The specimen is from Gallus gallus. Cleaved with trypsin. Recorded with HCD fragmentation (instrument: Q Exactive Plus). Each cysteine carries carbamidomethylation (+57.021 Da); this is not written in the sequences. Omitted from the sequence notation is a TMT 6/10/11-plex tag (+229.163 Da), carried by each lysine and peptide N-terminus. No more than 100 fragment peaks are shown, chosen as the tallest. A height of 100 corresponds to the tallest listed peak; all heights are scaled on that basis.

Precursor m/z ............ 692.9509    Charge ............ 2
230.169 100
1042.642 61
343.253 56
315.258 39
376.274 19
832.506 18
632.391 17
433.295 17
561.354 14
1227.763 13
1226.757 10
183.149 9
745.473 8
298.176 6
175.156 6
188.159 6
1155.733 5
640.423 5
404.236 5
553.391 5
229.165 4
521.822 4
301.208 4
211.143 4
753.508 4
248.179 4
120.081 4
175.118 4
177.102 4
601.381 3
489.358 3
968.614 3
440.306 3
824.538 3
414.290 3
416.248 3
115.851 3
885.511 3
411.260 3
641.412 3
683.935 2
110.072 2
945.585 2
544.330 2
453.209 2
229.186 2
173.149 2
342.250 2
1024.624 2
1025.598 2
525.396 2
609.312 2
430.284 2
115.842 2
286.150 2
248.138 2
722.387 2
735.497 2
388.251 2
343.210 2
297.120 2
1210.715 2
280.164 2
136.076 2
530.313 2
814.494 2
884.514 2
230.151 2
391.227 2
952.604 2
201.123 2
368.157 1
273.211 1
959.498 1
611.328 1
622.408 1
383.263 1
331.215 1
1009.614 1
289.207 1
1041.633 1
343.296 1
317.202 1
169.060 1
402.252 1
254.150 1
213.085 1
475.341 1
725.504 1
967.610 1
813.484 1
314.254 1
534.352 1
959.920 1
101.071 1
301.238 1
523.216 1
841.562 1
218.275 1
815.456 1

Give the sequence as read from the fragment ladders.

Precursor at m/z 692.9509 and 2+, hence neutral mass 1383.887 Da.

Take water plus a proton (19.018) as the start and read the y series from the C-terminus:
y1 376.274: +357.256 = K(+229.16)
y2 433.295: +57.021 = G
y3 561.354: +128.059 = Q
y4 632.391: +71.037 = A
y5 745.473: +113.082 = L/I
y6 832.506: +87.033 = S
y7 945.585: +113.079 = L/I
y8 1042.642: +97.057 = P
Delta mass, final y ion to intact peptide (MH+): 342.25 = L/I with the terminal +229.16

Reading the b ions from the N-terminus, with a proton (1.007) as the start:
b1 343.253: +342.246 = L/I with the terminal +229.16
b2 440.306: +97.053 = P
b3 553.391: +113.085 = L/I
b4 640.423: +87.032 = S
b5 753.508: +113.085 = L/I
b6 824.538: +71.030 = A
b7 952.604: +128.066 = Q
b8 1009.614: +57.010 = G
How far from the last b ion to MH+ minus water? 357.27 = K(+229.16)

The matched peptide is LPISLAQGK, calculated mass 1383.886 Da. The mass differences alone cannot distinguish L from I.

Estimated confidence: confident, 99%
Explained peaks:
101.071 imm. Q
183.149 int(PI-CO)
201.123 int(IS)
211.143 int(PI)
230.169 tag ion
280.164 int(PIS-H2O)
298.176 int(PIS)
315.258 a1
343.253 b1
376.274 y1
411.260 int(PISL)
433.295 y2
440.306 b2
521.822 y8(2+)
525.396 a3
544.330 y3-NH3
553.391 b3
561.354 y3
622.408 b4-H2O
632.391 y4
640.423 b4
683.935 parent-H2O(2+)
725.504 a5
735.497 b5-H2O
745.473 y5
753.508 b5
814.494 y6-H2O
824.538 b6
832.506 y6
945.585 y7
952.604 b7
1009.614 b8
1024.624 y8-H2O
1042.642 y8